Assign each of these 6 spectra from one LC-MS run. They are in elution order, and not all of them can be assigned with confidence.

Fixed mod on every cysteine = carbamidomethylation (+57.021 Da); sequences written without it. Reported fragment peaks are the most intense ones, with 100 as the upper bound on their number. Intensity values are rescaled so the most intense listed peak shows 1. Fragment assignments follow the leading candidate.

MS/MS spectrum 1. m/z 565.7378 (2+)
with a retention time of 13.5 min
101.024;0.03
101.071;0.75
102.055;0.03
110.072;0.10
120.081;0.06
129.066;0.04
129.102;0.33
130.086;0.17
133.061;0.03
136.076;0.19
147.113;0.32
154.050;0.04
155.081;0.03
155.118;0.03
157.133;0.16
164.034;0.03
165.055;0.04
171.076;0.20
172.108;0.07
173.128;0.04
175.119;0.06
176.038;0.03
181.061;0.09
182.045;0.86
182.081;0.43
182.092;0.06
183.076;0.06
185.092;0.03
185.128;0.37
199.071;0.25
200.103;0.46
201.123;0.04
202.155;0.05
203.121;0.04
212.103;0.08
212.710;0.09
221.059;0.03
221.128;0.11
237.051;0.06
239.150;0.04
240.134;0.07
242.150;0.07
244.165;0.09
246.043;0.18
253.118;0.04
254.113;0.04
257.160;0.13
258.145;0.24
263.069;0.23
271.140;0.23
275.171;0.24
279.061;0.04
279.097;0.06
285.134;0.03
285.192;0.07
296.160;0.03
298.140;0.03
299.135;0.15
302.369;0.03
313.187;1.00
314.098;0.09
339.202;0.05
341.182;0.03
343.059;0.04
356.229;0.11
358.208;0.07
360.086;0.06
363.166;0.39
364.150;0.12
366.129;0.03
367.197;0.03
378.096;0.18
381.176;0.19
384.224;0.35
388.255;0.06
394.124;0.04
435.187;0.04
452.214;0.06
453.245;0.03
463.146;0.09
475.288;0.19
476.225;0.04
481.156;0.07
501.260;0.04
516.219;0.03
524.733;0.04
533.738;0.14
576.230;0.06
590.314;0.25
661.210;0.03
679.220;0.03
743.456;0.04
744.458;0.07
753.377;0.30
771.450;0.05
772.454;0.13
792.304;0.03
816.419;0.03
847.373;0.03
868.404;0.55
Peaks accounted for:
  147.11 y1
  275.17 y2
  388.26 y3
  475.29 y4
  590.31 y5
  753.38 y6
  868.40 y7
  263.07 b2
  378.10 b3
  129.10 y1-18
  130.09 y1-17
  257.16 y2-18
  258.15 y2-17
  199.07 b2-64
  314.10 b3-64
  360.09 b3-18
  679.22 b6-64
  792.30 b7-64
  533.74 p-64^2
  366.13 YDS internal
  394.12 DYD internal
  481.16 DYDS internal
  101.07 Imm-Q
  136.08 Imm-Y
Candidates:
#1 DM(ox)DYDSIQK (99%)
Precursor neutral mass: 1129.461 Da
Order taken from the database: D1-M2

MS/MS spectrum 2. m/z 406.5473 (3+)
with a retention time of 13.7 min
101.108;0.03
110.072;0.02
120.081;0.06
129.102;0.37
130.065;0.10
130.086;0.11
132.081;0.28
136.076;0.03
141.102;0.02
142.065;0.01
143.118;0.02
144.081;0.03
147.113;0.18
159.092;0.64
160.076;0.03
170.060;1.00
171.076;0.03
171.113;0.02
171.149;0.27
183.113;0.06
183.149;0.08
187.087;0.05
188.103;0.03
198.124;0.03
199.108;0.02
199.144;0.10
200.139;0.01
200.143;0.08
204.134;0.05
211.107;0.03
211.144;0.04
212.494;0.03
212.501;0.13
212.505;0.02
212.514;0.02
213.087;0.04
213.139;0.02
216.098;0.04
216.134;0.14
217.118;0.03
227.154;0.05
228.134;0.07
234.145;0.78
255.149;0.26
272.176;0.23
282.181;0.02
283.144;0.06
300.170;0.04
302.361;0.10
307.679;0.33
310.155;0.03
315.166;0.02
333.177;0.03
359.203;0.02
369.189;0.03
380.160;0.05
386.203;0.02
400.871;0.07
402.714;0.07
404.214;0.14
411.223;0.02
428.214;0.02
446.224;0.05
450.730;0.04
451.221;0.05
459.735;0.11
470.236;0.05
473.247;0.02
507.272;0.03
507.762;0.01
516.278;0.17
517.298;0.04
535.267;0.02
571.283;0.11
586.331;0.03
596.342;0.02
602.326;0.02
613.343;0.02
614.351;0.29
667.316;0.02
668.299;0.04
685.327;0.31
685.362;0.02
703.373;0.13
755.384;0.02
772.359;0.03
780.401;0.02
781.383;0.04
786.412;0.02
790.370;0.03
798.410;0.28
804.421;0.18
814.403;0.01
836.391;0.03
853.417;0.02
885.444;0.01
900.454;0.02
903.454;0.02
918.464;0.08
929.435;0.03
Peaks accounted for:
  147.11 y1
  234.15 y2
  446.22 y4
  602.33 y5
  703.37 y6
  804.42 y7
  402.71 y7^2
  918.46 y8
  459.74 y8^2
  516.28 y9^2
  300.17 b2
  129.10 y1-18
  130.09 y1-17
  216.13 y2-18
  217.12 y2-17
  428.21 y4-18
  685.36 y6-18
  786.41 y7-18
  900.45 y8-18
  450.73 y8-18^2
  451.22 y8-17^2
  507.27 y9-18^2
  507.76 y9-17^2
  755.38 b6-17
  272.18 a2
  400.87 p-17^3
  359.20 TTR internal
  369.19 RPD internal
  470.24 TRPD internal
  473.25 NTTR internal
  101.11 Imm-K
  159.09 Imm-W
Candidates:
#1 WLNTTRPDSK (99%)
Precursor neutral mass: 1216.620 Da
Order taken from the database: P7-D8

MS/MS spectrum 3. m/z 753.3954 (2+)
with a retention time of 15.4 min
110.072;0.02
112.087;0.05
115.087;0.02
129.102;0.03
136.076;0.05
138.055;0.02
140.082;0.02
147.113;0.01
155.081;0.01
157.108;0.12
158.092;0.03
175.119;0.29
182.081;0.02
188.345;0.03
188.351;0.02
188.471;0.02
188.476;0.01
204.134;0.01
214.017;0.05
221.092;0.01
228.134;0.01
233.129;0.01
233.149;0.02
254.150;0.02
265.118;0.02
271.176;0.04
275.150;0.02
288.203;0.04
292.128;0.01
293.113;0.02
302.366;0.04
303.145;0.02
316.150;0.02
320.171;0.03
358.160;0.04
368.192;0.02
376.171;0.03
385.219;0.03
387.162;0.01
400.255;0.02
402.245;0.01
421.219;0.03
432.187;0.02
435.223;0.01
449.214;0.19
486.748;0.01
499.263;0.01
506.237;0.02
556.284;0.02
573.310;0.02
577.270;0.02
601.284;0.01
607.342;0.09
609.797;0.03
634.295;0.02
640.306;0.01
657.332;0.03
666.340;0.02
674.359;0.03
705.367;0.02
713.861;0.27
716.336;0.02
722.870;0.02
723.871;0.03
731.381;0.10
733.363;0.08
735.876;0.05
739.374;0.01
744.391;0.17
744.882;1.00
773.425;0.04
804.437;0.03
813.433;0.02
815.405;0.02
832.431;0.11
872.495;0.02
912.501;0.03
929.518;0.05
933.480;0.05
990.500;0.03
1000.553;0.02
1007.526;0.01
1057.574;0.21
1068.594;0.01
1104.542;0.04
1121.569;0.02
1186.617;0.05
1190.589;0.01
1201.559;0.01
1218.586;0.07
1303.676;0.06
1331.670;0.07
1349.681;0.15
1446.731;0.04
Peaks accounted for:
  175.12 y1
  288.20 y2
  402.25 y3
  573.31 y5
  674.36 y6
  773.43 y7
  872.50 y8
  929.52 y9
  1000.55 y10
  1057.57 y11
  1186.62 y12
  1349.68 y13
  320.17 b2
  449.21 b3
  506.24 b4
  577.27 b5
  634.30 b6
  733.36 b7
  832.43 b8
  933.48 b9
  990.50 b10
  1104.54 b11
  1218.59 b12
  609.80 b12^2
  1331.67 b13
  666.34 b13^2
  157.11 y1-18
  158.09 y1-17
  271.18 y2-17
  385.22 y3-17
  499.26 y4-17
  556.28 y5-17
  657.33 y6-17
  303.15 b2-17
  432.19 b3-17
  716.34 b7-17
  815.41 b8-17
  486.75 b10-18^2
  1201.56 b12-17
  601.28 b12-17^2
  421.22 a3
  705.37 a7
  804.44 a8
  1190.59 a12
  1303.68 a13
  744.39 p-18^2
  744.88 p-17^2
  228.13 NL internal
  265.12 YE-28 internal
  293.11 YE internal
  387.16 TGNN internal
  112.09 Imm-R-17
  136.08 Imm-Y
Candidates:
#1 RYEGAGVVTGNNLR (50%)
#2 RYEGAGVVTGNNIR (50%)
The sequence fits with Ile and with Leu.
Precursor neutral mass: 1504.776 Da

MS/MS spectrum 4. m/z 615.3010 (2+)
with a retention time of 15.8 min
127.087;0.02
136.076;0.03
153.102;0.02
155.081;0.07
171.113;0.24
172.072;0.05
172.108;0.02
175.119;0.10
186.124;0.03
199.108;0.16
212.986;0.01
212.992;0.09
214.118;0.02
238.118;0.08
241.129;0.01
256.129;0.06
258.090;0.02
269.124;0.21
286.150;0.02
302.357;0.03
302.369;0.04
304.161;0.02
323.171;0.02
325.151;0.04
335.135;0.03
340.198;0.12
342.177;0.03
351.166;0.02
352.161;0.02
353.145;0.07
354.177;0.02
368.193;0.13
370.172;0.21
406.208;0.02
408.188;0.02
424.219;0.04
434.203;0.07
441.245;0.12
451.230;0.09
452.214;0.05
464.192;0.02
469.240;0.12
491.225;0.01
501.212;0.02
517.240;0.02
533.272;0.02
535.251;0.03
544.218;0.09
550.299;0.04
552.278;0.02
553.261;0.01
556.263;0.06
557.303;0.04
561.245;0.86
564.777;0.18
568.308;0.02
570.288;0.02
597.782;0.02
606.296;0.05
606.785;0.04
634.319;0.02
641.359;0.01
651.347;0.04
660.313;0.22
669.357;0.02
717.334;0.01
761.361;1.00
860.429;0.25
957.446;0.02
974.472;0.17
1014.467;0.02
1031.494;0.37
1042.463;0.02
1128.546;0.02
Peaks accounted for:
  175.12 y1
  304.16 y2
  464.19 y3
  561.25 y4
  660.31 y5
  761.36 y6
  860.43 y7
  974.47 y8
  1031.49 y9
  1128.55 y10
  564.78 y10^2
  199.11 b2
  256.13 b3
  370.17 b4
  469.24 b5
  570.29 b6
  669.36 b7
  286.15 y2-18
  544.22 y4-17
  957.45 y8-17
  1014.47 y9-17
  556.26 y10-17^2
  238.12 b3-18
  352.16 b4-18
  353.15 b4-17
  451.23 b5-18
  452.21 b5-17
  552.28 b6-18
  553.26 b6-17
  651.35 b7-18
  171.11 a2
  342.18 a4
  441.25 a5
  641.36 a7
  606.30 p-18^2
  606.79 p-17^2
  127.09 PG-28 internal
  155.08 PG internal
  172.07 GN internal
  186.12 NV-28 internal
  214.12 NV internal
  258.09 PC internal
  269.12 PGN internal
  368.19 PGNV internal
  568.31 PGNVTV internal
Candidates:
#1 TPGNVTVPCER (99%)
Precursor neutral mass: 1228.587 Da
Order taken from the database: none

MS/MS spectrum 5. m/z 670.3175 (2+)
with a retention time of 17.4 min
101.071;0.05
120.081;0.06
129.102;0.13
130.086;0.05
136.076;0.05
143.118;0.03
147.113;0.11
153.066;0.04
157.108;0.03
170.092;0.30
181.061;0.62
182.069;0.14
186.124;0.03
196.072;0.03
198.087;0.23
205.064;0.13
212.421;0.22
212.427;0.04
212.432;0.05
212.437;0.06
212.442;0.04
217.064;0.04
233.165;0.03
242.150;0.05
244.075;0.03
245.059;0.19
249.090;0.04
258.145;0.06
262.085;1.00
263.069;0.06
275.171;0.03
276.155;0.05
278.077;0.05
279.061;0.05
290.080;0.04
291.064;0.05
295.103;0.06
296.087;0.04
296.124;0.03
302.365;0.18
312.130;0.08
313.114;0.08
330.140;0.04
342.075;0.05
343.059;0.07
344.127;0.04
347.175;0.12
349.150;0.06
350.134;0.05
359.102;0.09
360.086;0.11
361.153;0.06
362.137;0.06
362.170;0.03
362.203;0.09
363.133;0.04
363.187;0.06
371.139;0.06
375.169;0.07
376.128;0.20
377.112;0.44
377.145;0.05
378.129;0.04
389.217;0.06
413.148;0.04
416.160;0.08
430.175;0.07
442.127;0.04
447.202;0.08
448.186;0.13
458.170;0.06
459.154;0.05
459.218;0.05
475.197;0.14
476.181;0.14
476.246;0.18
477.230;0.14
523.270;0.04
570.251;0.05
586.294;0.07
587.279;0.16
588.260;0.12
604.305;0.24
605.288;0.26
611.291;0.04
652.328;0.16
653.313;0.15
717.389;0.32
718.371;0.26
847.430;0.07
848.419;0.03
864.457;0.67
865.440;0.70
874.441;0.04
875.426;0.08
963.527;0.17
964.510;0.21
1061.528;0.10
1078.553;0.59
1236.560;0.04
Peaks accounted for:
  147.11 y1
  275.17 y2
  362.20 y3
  476.25 y4
  604.31 y5
  717.39 y6
  864.46 y7
  963.53 y8
  1078.55 y9
  262.09 b2
  377.11 b3
  476.18 b4
  129.10 y1-18
  130.09 y1-17
  258.15 y2-17
  459.22 y4-17
  586.29 y5-18
  587.28 y5-17
  847.43 y7-17
  1061.53 y9-17
  198.09 b2-64
  244.08 b2-18
  245.06 b2-17
  313.11 b3-64
  359.10 b3-18
  360.09 b3-17
  458.17 b4-18
  459.15 b4-17
  448.19 a4
  242.15 IQ internal
  263.07 M(ox)N(deam) internal
  312.13 QNS-18 internal
  330.14 QNS internal
  362.14 M(ox)N(deam)V internal
  362.17 N(deam)VF internal
  389.22 FIQ internal
  101.07 Imm-Q
  120.08 Imm-F
Candidates:
#1 NM(ox)N(deam)VFIQNSQK (80%)
#2 NM(ox)NVFIQNSQ(deam)K (10%)
These differ only in where the modification sits.
Precursor neutral mass: 1338.620 Da

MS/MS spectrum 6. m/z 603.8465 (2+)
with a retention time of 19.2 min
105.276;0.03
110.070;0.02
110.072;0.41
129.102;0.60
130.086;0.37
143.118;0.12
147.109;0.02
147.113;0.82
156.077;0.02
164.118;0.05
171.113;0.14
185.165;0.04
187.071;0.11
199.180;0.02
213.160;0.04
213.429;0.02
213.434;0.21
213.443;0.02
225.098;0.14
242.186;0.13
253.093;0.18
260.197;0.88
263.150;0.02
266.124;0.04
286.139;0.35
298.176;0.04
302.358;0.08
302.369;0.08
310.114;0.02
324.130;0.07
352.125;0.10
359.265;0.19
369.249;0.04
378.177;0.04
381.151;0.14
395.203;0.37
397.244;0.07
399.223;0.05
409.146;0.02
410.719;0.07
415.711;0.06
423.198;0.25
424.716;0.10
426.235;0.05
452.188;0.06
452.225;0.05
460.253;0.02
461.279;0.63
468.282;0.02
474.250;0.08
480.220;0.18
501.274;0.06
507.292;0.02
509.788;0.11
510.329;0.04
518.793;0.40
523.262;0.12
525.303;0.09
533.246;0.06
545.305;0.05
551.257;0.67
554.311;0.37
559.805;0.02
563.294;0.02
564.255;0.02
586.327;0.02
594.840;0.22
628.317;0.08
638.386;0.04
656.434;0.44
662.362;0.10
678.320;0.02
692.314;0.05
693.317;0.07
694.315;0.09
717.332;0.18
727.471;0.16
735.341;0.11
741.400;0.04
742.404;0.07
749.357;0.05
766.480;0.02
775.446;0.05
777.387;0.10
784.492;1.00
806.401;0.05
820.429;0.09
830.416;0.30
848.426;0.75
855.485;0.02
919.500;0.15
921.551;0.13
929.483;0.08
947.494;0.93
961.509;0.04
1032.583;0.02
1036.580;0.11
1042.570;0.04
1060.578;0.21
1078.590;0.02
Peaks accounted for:
  147.11 y1
  260.20 y2
  359.27 y3
  656.43 y6
  727.47 y7
  784.49 y8
  921.55 y9
  461.28 y9^2
  1036.58 y10
  518.79 y10^2
  554.31 y11^2
  171.11 b2
  286.14 b3
  423.20 b4
  480.22 b5
  551.26 b6
  735.34 b8
  848.43 b9
  424.72 b9^2
  947.49 b10
  474.25 b10^2
  1060.58 b11
  129.10 y1-18
  130.09 y1-17
  242.19 y2-18
  766.48 y8-18
  509.79 y10-18^2
  545.31 y11-18^2
  533.25 b6-18
  717.33 b8-18
  830.42 b9-18
  415.71 b9-18^2
  929.48 b10-18
  1042.57 b11-18
  143.12 a2
  395.20 a4
  452.23 a5
  523.26 a6
  820.43 a9
  919.50 a10
  1032.58 a11
  594.84 p-18^2
  185.17 LV-28 internal
  187.07 AD internal
  213.16 LV internal
  225.10 DH-28 internal
  253.09 DH internal
  266.12 HGA internal
  298.18 PSL internal
  310.11 DHG internal
  324.13 ADH internal
  381.15 ADHG internal
  397.24 PSLV internal
  510.33 PSLVL internal
  110.07 Imm-H
Candidates:
#1 VADHGAPSLVLK (99%)
Source protein: Outer membrane protein assembly factor BamB (bamB, Q5X521)
Position in protein: 176-187
Precursor neutral mass: 1205.678 Da
Order taken from the database: P7-S8

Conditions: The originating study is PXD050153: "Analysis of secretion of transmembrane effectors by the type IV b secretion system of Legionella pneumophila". The biological source of the sample is Legionella pneumophila. The protein sample was treated with trypsin for digestion. Run on Q Exactive, fragmented with HCD.